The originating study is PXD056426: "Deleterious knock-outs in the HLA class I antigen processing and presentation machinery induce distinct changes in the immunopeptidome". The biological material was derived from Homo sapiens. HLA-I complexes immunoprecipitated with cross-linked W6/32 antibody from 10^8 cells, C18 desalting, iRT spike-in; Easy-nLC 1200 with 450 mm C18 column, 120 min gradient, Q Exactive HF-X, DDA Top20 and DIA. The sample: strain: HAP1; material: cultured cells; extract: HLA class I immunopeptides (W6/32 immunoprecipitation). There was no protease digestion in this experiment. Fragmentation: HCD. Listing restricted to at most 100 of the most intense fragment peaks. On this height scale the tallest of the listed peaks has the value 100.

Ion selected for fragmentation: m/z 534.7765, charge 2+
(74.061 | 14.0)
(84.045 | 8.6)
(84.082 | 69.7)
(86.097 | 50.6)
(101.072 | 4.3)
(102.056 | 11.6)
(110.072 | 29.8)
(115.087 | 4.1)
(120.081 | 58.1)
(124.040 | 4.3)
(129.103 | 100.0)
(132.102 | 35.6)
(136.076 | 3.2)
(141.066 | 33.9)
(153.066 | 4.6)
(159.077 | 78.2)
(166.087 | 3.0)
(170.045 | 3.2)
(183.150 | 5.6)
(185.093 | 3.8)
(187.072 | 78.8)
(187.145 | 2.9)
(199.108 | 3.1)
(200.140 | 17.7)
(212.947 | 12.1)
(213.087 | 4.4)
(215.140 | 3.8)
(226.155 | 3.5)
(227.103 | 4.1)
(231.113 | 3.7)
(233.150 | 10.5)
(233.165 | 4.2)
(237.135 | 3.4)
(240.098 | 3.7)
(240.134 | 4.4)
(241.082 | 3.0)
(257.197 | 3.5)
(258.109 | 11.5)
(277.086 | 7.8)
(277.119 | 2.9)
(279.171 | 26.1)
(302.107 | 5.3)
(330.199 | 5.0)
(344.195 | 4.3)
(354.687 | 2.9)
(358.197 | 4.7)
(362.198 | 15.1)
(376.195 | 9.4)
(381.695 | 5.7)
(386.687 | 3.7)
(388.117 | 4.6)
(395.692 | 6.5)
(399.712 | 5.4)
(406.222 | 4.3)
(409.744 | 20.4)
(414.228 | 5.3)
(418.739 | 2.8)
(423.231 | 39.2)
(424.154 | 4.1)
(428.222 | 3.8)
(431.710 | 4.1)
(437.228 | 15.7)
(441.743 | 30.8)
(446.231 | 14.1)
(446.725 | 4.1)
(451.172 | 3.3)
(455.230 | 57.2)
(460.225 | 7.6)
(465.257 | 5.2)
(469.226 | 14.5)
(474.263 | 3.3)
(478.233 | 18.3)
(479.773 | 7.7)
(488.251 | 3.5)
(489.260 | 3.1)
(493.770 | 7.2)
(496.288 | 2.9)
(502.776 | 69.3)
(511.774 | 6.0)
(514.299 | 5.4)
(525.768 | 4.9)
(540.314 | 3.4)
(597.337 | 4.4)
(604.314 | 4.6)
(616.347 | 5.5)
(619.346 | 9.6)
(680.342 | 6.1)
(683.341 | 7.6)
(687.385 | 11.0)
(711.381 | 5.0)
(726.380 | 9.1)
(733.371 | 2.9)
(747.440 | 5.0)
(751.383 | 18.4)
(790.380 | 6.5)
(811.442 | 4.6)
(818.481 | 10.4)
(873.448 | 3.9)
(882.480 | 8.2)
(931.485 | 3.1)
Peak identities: 132.102 -> y1 +L, 279.171 -> y2 +F, 683.341 -> y5 +KM[+15.9949]E, 811.442 -> y6 +K, 406.222 -> y6++, 882.480 -> y7 +A, 441.743 -> y7++, 187.072 -> b2 +GE, 258.109 -> b3 +A, 514.299 -> b5 +KK, 790.380 -> b7 +M[+15.9949]E, 395.692 -> b7++, 469.226 -> b8++ +F, 619.346 -> y5-CH4SO, 747.440 -> y6-CH4SO, 818.481 -> y7-CH4SO, 409.744 -> y7-CH4SO++, 240.098 -> b3-H2O, 185.093 -> b4-NH3++, 496.288 -> b5-H2O, 597.337 -> b6-CH4SO, 726.380 -> b7-CH4SO, 386.687 -> b7-H2O++, 873.448 -> b8-CH4SO, 460.225 -> b8-H2O++, 159.077 -> a2, 502.776 -> prec-CH4SO++, 525.768 -> prec-H2O++, 424.154 -> int M[+15.9949]EF, 84.045 -> imm E-H2O, 84.082 -> imm K-NH3, 86.097 -> imm L/I, 102.056 -> imm E, 120.081 -> imm F
Sequence: GEAKKM[+15.9949]EFL - 99%
Modified residues: oxidation on M6 | Molecular formula: C47H77N11O15S | Monoisotopic mass: 1067.5321 Da | Mass error: +5.9 ppm | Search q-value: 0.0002 | Organism: Homo sapiens | Observed mass: 1067.538 Da | Residues the ladder does not order: G1-E2, M6-E7